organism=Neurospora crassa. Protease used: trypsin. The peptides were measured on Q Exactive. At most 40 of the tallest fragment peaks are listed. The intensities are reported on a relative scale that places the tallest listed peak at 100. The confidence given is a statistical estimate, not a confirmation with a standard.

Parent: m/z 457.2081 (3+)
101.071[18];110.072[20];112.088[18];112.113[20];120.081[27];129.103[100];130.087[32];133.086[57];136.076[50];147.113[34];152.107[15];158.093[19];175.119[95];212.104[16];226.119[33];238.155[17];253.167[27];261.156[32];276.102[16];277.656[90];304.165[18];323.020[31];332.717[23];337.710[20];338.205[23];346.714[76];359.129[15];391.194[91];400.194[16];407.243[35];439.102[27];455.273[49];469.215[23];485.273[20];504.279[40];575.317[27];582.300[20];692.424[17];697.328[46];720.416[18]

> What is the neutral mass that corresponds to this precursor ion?
The value is 1368.602 Da, the product of (m/z − 1.00728) and 3.

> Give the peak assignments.
175.119 y1 +R, 304.165 y2 +E, 391.194 y3 +S, 504.279 y4 +L, 575.317 y5 +A, 400.194 b4, 158.093 y1-NH3, 469.215 b5-H3PO4, 582.300 b6-H3PO4, 697.328 b7-H3PO4, 112.088 Imm-R-NH3

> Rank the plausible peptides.
GRADS[Phospho]LDALSER
Probability: 99%
Also possible: n/a

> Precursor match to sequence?
We calculate m/z 457.2084, so the error is -0.7 ppm.

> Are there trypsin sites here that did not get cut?
The chain stayed uncut after R2, which makes 1.

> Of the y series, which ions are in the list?
y1, y2, y3, y4 and y5.